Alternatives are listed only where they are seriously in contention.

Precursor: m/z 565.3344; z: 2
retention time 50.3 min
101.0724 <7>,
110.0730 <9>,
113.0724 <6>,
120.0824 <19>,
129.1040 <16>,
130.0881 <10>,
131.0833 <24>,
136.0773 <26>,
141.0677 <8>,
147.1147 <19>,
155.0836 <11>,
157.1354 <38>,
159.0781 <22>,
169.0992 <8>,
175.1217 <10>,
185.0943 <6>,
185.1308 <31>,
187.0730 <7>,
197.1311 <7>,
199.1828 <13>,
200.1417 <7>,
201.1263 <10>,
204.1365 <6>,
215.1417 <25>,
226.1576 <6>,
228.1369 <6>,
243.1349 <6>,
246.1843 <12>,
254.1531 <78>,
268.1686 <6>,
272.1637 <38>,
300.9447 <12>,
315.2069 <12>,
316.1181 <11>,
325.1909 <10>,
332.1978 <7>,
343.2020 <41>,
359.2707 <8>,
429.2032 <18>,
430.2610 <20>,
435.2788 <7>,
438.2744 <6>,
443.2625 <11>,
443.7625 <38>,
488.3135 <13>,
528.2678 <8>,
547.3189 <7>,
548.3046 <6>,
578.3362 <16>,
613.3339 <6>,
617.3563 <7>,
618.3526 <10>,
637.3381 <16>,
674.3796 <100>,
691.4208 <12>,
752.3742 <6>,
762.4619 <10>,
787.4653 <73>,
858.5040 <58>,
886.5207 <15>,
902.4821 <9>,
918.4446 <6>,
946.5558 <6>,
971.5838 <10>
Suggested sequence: GTLAIGEELVK (prob. 99%)
Elemental formula: C50H88N12O17
Precursor mass error: +13.5 ppm
Bonds covered: 9 of 10
Observed mass: 1128.654 Da
Residues the ladder does not order: G1-T2
Ion assignments: y6 674.3796, b3-H2O 254.1531, y7 787.4653, y8 858.5040, b4 343.2020, b3 272.1637, int(TL) 215.1417, a2 131.0833, b2 159.0781, y1 147.1147, int(IGEE) 429.2032, y1-H2O 129.1040, y4 488.3135, a4 315.2069, y2 246.1843, int(GEE) 316.1181, y9 971.5838, y1-NH3 130.0881, b4-H2O 325.1909, b2-H2O 141.0677, y3 359.2707, y5 617.3563, int(GE) 187.0730, int(TL-H2O) 197.1311, int(EL) 243.1349, b5-H2O 438.2744
Probably mixed in: ALSPAIFVQGK/2 at m/z 565.84, with b2 185.1308, y2 204.1365, y3 332.1978, y5 578.3362, y6 691.4208, y7 762.4619

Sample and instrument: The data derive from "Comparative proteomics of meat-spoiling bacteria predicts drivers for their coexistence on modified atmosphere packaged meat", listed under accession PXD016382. Experimental condition: material: bacterial cells; medium: meat simulation medium; time: exponential growth phase. The peptides result from digestion with trypsin. Fragmentation was carried out by HCD, with Q Exactive HF-X as the instrument.